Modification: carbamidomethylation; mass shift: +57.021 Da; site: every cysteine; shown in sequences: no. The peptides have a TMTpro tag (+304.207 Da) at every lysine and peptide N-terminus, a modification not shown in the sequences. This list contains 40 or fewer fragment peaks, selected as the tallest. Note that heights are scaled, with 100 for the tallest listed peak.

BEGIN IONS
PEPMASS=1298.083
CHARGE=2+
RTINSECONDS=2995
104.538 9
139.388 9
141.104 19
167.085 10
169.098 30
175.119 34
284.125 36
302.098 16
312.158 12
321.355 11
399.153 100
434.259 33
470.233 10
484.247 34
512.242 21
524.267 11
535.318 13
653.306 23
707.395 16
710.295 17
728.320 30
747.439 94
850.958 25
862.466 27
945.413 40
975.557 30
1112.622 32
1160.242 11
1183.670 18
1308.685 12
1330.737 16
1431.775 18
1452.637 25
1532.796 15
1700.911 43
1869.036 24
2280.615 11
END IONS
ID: ETTASFSDTYQDYEEYWR [0.90]
Modifications: only the fixed ones; Formula: C110[13C]7H160N24[15N]2O41; Share of listed intensity explained: 17%; Backbone bonds with an ion: 6 of 17; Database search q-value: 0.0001
Ions assigned:
175.12  y1+
524.27  y3+
653.31  y4+
945.41  y6+
434.26  b1+
707.40  b4+

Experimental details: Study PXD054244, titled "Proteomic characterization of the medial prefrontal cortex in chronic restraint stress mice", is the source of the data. The sample derives from Mus musculus. The sample: material: medial prefrontal cortex. Proteolytic enzyme: trypsin. Data were collected on Orbitrap Fusion Lumos.